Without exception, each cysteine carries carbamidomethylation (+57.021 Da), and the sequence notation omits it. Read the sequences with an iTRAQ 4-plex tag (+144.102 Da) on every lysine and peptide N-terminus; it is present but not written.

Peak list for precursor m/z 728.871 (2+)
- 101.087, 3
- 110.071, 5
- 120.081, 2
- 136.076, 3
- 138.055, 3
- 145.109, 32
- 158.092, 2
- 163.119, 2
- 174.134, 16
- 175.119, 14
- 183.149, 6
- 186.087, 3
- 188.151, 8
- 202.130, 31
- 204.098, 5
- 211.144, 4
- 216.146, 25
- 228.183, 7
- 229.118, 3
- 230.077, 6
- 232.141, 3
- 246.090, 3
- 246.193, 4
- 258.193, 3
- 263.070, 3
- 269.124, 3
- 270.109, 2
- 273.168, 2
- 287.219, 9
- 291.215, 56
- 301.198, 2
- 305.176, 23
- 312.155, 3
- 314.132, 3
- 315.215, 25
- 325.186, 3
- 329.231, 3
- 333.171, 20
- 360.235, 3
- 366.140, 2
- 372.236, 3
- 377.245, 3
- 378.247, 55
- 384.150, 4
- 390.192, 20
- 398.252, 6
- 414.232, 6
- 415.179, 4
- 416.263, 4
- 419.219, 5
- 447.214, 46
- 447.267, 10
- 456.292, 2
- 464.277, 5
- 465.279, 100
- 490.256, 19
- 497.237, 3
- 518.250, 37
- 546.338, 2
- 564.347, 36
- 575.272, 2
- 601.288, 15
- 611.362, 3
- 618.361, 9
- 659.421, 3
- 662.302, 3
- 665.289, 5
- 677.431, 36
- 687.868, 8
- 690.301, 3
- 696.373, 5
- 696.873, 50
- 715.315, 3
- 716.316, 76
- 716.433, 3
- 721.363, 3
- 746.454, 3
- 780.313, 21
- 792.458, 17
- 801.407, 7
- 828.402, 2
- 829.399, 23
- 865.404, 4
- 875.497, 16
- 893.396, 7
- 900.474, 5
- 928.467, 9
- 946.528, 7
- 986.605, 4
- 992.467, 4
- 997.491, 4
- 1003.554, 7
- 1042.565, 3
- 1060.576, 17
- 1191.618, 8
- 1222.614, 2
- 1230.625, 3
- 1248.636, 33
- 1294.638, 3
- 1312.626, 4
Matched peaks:
ion	m/z
y1 +K	291.215
y2 +S	378.247
y3 +S	465.279
y4 +V	564.347
y5 +L	677.431
y6 +D	792.458
b1 +G	202.130
b2 +M	333.171
b3 +G	390.192
b4 +G	447.214
b5 +A	518.250
b6 +M(ox)	665.289
b7 +D	780.313
b8 +L	893.396
b9 +V	992.467
y2-H2O	360.235
y3-H2O	447.267
y4-H2O	546.338
y5-H2O	659.421
y7-CH4SO	875.497
y8-CH4SO	946.528
y9-CH4SO	1003.554
y10-CH4SO	1060.576
y11-CH4SO	1191.618
b6-CH4SO	601.288
b7-CH4SO	716.316
b8-CH4SO	829.399
b9-CH4SO	928.467
a1	174.134
a2	305.176
a4	419.219
a5	490.256
a8	865.404
prec-CH4SO²⁺	696.873
int. GGA	186.087
int. DL	229.118
int. MGG	246.090
int. M(ox)D	263.070
cleaved tag	145.109
Potential peptides:
- GMGGAM(ox)DLVSSK [99%]
Chemical formula: C54[13C]6H105N15[15N]2O20S2
Theoretical neutral mass: 1455.7305 Da
Explained intensity: 73%
Bond coverage: 11 of 11

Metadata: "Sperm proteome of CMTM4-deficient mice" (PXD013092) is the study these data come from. The biological material was derived from Mus musculus. Digestion was done with trypsin. MS/MS acquired on Q Exactive.